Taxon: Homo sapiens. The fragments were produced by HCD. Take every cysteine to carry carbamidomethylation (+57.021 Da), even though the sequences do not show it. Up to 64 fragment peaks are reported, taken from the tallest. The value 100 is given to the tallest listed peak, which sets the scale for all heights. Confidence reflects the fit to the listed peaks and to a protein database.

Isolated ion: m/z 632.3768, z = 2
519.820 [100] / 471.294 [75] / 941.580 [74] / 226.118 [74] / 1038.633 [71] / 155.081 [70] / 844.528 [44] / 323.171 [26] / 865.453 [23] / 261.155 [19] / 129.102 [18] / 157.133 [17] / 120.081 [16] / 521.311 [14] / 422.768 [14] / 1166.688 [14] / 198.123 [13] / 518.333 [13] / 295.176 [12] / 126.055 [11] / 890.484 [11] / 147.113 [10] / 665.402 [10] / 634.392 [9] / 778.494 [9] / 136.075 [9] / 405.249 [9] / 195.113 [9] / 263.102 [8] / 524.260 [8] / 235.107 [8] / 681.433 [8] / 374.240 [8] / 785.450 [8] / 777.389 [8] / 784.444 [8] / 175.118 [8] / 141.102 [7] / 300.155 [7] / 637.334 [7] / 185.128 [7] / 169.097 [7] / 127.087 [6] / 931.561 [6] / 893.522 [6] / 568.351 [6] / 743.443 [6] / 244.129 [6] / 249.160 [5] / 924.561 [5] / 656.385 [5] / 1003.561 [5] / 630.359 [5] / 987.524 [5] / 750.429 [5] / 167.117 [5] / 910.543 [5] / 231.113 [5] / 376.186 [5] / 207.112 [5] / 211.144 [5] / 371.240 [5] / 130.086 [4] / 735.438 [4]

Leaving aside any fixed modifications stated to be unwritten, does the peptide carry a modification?
No modifications to list.

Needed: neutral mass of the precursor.
1262.739 Da; that is (m/z − 1.00728) times 2.

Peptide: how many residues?
Peptide length = 12 residues.

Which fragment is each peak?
{"y1 +K": 147.113, "y2 +N": 261.155, "y3 +L": 374.240, "y4 +F": 521.311, "y5 +L": 634.392, "y7 +PL": 844.528, "y7²⁺": 422.768, "y8 +P": 941.580, "y8²⁺": 471.294, "y9 +P": 1038.633, "y9²⁺": 519.820, "y11 +GA": 1166.688, "b2 +PG": 155.081, "b3 +A": 226.118, "b4 +P": 323.171, "b7 +PPL": 630.359, "b8 +L": 743.443, "y1-H2O": 129.102, "y1-NH3": 130.086, "y2-NH3": 244.129, "y8-NH3": 924.561, "a2": 127.087, "a3": 198.123, "a4": 295.176, "AP-CO internal": 141.102, "PP-CO internal": 167.117, "AP internal": 169.097, "PP internal": 195.113, "PL internal": 211.144, "PPPL internal": 405.249, "PPPLL internal": 518.333, "PPLLF internal": 568.351, "PPPLLF internal": 665.402, "PPLLFL internal": 681.433, "imm. F": 120.081}

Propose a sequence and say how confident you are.
PGAPPPLLFLNK
Conf.: high

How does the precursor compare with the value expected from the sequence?
The error is +0.3 ppm relative to the theoretical m/z of 632.3766.